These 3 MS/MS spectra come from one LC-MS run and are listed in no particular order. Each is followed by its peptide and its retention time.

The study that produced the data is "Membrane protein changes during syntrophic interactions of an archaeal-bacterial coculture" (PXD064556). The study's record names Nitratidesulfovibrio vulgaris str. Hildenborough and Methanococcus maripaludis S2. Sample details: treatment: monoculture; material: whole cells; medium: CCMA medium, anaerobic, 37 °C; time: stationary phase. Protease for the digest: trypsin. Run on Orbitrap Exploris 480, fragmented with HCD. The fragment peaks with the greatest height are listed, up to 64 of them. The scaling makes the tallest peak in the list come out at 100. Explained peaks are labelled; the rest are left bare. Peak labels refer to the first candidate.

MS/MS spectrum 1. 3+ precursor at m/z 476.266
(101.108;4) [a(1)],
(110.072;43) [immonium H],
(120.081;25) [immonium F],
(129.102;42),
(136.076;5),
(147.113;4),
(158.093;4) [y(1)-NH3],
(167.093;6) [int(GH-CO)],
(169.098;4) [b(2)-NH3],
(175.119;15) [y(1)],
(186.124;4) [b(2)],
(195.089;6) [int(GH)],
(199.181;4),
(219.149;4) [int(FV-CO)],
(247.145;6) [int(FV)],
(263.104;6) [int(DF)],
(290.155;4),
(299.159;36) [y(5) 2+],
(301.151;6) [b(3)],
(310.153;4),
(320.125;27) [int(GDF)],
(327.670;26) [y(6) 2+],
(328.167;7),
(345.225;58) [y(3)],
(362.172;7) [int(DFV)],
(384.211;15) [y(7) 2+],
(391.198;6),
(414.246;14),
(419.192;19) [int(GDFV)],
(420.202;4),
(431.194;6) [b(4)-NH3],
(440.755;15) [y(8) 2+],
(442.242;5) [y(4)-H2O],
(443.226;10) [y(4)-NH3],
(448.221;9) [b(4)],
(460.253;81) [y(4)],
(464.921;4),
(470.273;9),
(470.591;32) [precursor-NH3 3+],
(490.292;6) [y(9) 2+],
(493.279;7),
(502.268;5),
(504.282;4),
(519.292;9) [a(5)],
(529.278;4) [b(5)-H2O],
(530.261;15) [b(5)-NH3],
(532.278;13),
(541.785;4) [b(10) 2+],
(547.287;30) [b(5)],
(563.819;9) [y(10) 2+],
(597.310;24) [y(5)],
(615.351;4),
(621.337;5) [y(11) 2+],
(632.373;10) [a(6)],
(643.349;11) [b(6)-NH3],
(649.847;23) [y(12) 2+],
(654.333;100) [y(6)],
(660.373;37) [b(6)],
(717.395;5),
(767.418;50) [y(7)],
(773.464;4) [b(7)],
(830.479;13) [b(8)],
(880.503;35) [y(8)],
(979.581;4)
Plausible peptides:
  KGDFVLIGHN[Deamidated]GIR	confident, 99%
Retention time: 23.4 min

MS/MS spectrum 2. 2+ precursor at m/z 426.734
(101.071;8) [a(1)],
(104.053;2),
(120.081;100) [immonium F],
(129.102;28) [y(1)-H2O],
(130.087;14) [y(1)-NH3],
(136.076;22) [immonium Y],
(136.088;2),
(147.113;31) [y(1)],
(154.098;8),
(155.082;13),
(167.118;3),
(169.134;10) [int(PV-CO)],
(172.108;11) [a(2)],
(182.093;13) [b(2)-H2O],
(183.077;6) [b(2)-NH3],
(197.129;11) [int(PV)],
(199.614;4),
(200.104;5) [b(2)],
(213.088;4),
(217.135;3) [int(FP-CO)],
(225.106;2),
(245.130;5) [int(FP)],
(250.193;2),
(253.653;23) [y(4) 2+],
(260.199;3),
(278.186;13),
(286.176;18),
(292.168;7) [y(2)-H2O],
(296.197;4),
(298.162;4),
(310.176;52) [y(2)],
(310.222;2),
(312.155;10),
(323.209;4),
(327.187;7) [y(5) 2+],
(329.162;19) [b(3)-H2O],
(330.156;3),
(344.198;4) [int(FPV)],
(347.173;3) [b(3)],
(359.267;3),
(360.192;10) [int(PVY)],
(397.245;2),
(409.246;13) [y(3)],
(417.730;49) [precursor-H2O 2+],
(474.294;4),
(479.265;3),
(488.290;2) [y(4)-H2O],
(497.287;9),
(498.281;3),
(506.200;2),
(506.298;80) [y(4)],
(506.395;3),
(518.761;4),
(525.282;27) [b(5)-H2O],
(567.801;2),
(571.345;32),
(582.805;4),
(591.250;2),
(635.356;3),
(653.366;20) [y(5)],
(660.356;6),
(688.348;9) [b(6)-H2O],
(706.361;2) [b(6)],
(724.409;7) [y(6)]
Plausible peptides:
  QAFPVYK	confident, 99%
Retention time: 19.1 min

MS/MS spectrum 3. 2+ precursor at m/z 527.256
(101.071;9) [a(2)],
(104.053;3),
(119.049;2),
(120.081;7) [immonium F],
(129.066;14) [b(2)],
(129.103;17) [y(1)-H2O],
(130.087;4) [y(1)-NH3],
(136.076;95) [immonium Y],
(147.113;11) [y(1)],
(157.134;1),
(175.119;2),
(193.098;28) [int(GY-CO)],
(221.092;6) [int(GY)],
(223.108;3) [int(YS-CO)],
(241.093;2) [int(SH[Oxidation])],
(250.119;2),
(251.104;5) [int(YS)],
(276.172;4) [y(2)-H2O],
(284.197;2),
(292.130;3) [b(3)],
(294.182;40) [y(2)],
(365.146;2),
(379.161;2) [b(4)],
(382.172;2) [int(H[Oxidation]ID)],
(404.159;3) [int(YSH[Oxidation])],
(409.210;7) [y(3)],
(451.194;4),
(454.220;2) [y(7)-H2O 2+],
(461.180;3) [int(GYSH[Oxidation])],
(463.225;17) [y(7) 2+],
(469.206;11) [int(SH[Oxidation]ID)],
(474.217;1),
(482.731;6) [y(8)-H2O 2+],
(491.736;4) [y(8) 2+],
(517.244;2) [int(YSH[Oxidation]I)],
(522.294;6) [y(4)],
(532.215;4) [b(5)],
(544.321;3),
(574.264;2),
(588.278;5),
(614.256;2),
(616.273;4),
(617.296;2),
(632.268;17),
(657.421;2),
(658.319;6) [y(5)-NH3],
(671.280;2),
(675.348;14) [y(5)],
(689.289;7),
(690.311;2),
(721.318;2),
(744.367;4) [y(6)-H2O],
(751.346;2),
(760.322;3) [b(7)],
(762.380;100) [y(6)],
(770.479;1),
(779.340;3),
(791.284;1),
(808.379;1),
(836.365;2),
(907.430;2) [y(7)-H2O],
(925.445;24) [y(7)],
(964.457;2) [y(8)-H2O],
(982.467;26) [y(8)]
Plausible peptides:
  AGYSH[Oxidation]IDFK	probable, 90%
Retention time: 22.6 min